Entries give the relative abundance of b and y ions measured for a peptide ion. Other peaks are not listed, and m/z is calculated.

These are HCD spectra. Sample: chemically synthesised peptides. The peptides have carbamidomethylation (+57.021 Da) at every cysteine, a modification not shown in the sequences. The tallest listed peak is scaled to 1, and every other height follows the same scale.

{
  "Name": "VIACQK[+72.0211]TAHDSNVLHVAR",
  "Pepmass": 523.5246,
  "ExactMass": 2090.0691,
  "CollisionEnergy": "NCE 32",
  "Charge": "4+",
  "peakList": [[175.119, 1.00, "y1"], [213.160, 0.32, "b2"], [241.645, 0.07, "y4^2+"], [246.156, 0.13, "y2"], [284.197, 0.07, "b3"], [345.224, 0.10, "y3"], [347.722, 0.06, "y6^2+"], [448.259, 0.07, "y8^2+"], [482.283, 0.26, "y4"], [549.957, 0.06, "y14^3+"], [574.302, 0.21, "y10^2+"], [595.367, 0.16, "y5"], [660.344, 0.12, "y12^2+"], [694.436, 0.05, "y6"], [760.402, 0.09, "y13^2+"], [824.432, 0.03, "y14^2+"], [873.450, 0.06, "b7"], [895.511, 0.04, "y8"], [1010.538, 0.08, "y9"], [1147.597, 0.02, "y10"]]
}

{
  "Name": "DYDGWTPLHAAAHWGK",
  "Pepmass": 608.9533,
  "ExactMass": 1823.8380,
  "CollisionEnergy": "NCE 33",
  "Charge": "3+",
  "peakList": [[147.113, 0.12, "y1"], [204.134, 0.26, "y2"], [279.098, 0.53, "b2"], [390.214, 0.57, "y3"], [394.124, 0.20, "b3"], [439.225, 0.51, "y8^2+"], [451.146, 0.06, "b4"], [495.767, 0.10, "y9^2+"], [527.273, 0.22, "y4"], [544.293, 0.95, "y10^2+"], [594.817, 0.62, "y11^2+"], [598.310, 0.14, "y5"], [637.225, 0.02, "b5"], [669.347, 0.36, "y6"], [687.857, 0.05, "y12^2+"], [716.368, 0.34, "y13^2+"], [740.384, 0.54, "y7"], [773.881, 0.54, "y14^2+"], [877.443, 0.46, "y8"], [990.527, 0.17, "y9"], [1087.580, 1.00, "y10"], [1188.627, 0.11, "y11"]]
}

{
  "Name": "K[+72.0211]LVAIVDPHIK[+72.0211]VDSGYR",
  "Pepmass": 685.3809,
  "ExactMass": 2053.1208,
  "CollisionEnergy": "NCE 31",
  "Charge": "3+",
  "peakList": [[175.119, 0.14, "y1"], [314.207, 0.39, "b2"], [338.182, 0.01, "y2"], [395.204, 0.01, "y3"], [413.276, 0.26, "b3"], [448.727, 0.01, "y7^2+"], [482.236, 0.16, "y4"], [484.313, 0.11, "b4"], [505.269, 0.04, "y8^2+"], [523.306, 0.02, "b9^2+"], [573.799, 0.15, "y9^2+"], [597.263, 0.08, "y5"], [597.397, 0.03, "b5"], [622.325, 1.00, "y10^2+"], [679.839, 0.06, "y11^2+"], [696.331, 0.05, "y6"], [729.373, 0.06, "y12^2+"], [729.440, 0.02, "b12^2+"], [785.915, 0.06, "y13^2+"], [786.953, 0.01, "b13^2+"], [811.492, 0.01, "b7"], [821.433, 0.25, "y14^2+"], [870.968, 0.11, "y15^2+"], [896.447, 0.24, "y7"], [908.545, 0.01, "b8"], [927.510, 0.01, "y16^2+"], [1009.531, 0.30, "y8"], [1146.590, 0.01, "y9"], [1243.643, 0.14, "y10"], [1358.670, 0.07, "y11"], [1358.804, 0.01, "b11"], [1457.738, 0.02, "y12"], [1659.932, 0.01, "b14"]]
}

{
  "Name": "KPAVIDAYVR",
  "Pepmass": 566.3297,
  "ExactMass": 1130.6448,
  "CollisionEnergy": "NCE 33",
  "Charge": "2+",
  "peakList": [[175.119, 1.00, "y1"], [226.155, 0.11, "b2"], [274.187, 0.08, "y2"], [297.192, 0.03, "b3"], [396.261, 0.08, "b4"], [437.251, 0.02, "y3"], [502.282, 0.16, "y9^2+"], [508.288, 0.31, "y4"], [623.315, 0.21, "y5"], [695.409, 0.02, "b7"], [736.399, 0.38, "y6"], [835.467, 0.37, "y7"], [858.472, 0.03, "b8"], [906.504, 0.58, "y8"], [1003.557, 0.93, "y9"]]
}

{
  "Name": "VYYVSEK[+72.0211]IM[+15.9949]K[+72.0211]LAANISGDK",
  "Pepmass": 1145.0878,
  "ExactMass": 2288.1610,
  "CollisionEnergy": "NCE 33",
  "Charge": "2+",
  "peakList": [[147.113, 0.20, "y1"], [263.139, 1.00, "b2"], [319.161, 0.24, "y3"], [406.193, 0.48, "y4"], [426.202, 0.71, "b3"], [519.277, 0.22, "y5"], [525.271, 0.08, "b4"], [633.320, 0.37, "y6"], [704.357, 0.57, "y7"], [775.394, 0.67, "y8"], [888.479, 0.24, "y9"], [941.461, 0.11, "b7"], [1088.595, 0.22, "y10"], [1235.630, 0.30, "y11"], [1348.714, 0.22, "y12"]]
}

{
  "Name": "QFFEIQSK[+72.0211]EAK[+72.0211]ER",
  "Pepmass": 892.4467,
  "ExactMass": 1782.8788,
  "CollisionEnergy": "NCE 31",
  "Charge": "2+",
  "peakList": [[175.119, 0.97, "y1"], [276.134, 0.33, "b2"], [304.162, 0.18, "y2"], [423.203, 0.35, "b3"], [504.278, 0.22, "y3"], [552.245, 0.25, "b4"], [560.286, 0.04, "y8^2+"], [575.315, 0.29, "y4"], [616.828, 0.01, "y9^2+"], [665.329, 0.08, "b5"], [704.357, 0.39, "y5"], [793.388, 0.04, "b6"], [904.473, 0.21, "y6"], [991.505, 0.77, "y7"], [1119.564, 1.00, "y8"], [1232.648, 0.30, "y9"], [1361.691, 0.20, "y10"], [1480.732, 0.01, "b11"], [1508.759, 0.23, "y11"], [1655.828, 0.01, "y12"]]
}

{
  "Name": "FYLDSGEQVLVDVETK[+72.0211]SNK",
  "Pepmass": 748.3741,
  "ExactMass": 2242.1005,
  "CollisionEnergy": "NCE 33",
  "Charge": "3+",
  "peakList": [[147.113, 0.22, "y1"], [261.156, 0.13, "y2"], [311.139, 0.25, "b2"], [348.188, 0.30, "y3"], [424.223, 0.11, "b3"], [539.250, 0.11, "b4"], [548.304, 0.29, "y4"], [649.352, 0.43, "y5"], [683.304, 0.08, "b6"], [778.394, 0.62, "y6"], [812.346, 0.14, "b7"], [877.463, 0.28, "y7"], [940.405, 0.38, "b8"], [992.490, 1.00, "y8"], [1039.473, 0.39, "b9"], [1091.558, 0.63, "y9"], [1152.557, 0.10, "b10"], [1204.642, 0.22, "y10"]]
}

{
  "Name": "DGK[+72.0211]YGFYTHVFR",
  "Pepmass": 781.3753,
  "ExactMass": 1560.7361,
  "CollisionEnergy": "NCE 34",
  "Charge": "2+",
  "peakList": [[173.056, 0.04, "b2"], [175.119, 0.26, "y1"], [322.187, 0.17, "y2"], [373.172, 0.98, "b3"], [411.716, 0.01, "y6^2+"], [421.256, 0.13, "y3"], [485.251, 0.03, "y7^2+"], [513.761, 0.05, "y8^2+"], [536.235, 0.03, "b4"], [558.315, 0.20, "y4"], [593.257, 0.03, "b5"], [595.293, 0.03, "y9^2+"], [659.362, 0.24, "y5"], [740.325, 0.01, "b6"], [822.426, 0.34, "y6"], [969.494, 0.22, "y7"], [1026.516, 1.00, "y8"], [1141.495, 0.01, "b9"], [1189.579, 0.87, "y9"], [1240.563, 0.02, "b10"], [1389.695, 0.01, "y10"]]
}

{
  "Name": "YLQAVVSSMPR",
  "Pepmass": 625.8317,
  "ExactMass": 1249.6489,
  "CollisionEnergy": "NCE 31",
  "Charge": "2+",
  "peakList": [[175.119, 0.44, "y1"], [272.172, 0.21, "y2"], [277.155, 0.25, "b2"], [338.676, 0.03, "y6^2+"], [403.212, 0.12, "y3"], [405.213, 0.45, "b3"], [476.250, 0.32, "b4"], [490.244, 0.22, "y4"], [575.319, 0.09, "b5"], [577.276, 0.79, "y5"], [674.387, 0.04, "b6"], [676.345, 1.00, "y6"], [775.413, 0.84, "y7"], [846.450, 0.96, "y8"], [848.451, 0.04, "b8"], [974.509, 0.57, "y9"], [1087.593, 0.10, "y10"]]
}